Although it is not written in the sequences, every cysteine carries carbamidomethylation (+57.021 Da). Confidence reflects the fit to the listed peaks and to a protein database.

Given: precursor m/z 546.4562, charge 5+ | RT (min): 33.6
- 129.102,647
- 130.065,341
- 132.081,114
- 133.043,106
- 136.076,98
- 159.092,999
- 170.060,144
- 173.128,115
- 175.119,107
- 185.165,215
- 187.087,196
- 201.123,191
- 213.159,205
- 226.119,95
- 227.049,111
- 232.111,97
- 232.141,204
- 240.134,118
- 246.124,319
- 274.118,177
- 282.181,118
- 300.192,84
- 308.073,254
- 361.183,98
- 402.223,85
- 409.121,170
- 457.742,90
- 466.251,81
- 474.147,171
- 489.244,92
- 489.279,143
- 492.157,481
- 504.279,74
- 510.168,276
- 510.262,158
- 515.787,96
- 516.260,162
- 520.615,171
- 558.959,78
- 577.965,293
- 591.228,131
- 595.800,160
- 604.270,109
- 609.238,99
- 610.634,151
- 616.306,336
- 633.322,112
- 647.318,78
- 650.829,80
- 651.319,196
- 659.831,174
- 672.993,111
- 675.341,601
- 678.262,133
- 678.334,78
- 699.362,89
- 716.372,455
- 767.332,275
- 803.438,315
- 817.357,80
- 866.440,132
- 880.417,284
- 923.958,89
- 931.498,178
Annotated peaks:
175.12 → y1+ +R
232.14 → y2+ +G
361.18 → y3+ +E
489.28 → y4+ +K
675.34 → y6+ +GE
803.44 → y7+ +K
402.22 → y7++
931.50 → y8+ +Q
466.25 → y8++
515.79 → y9++ +V
595.80 → y10++ +C
659.83 → y11++ +Q
716.37 → y12++ +L
520.62 → y13+++ +K
558.96 → y14+++ +D
866.44 → y15++ +G
577.97 → y15+++
923.96 → y16++ +D
616.31 → y16+++
678.33 → y17+++ +W
308.07 → b2+ +CM[Oxidation]
409.12 → b3+ +T
510.17 → b4+ +T
609.24 → b5+ +V
457.74 → y8-NH3++
650.83 → y11-H2O++
651.32 → y11-NH3++
492.16 → b4-H2O+
591.23 → b5-H2O+
678.26 → b6-H2O+
133.04 → a1+
173.13 → TV-CO internal
201.12 → TV internal
246.12 → SW-CO internal
274.12 → SW internal
516.26 → CVQK internal
159.09 → W immonium
Possible peptides:
1. CM[Oxidation]TTVSWDGDKLQCVQKGEKEGR | 0.99
Modifications: oxidation on M2 | Formula: C111H182N34O40S3 | Precursor mass error: +1.2 ppm | Protein match: Retinol-binding protein 1 (RBP1, P09455) | Organism: Homo sapiens | Measured neutral mass: 2727.245 Da

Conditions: The specimen is from Homo sapiens. Conditions of this sample: clinical group: histologically normal; time: fetal; material: ovary; extract: basic reversed-phase peptide fractionation; method: basic reversed-phase fractionation, LTQ Orbitrap Elite; fraction: 08. The protein sample was treated with trypsin for digestion. The experiment used HCD for fragmentation.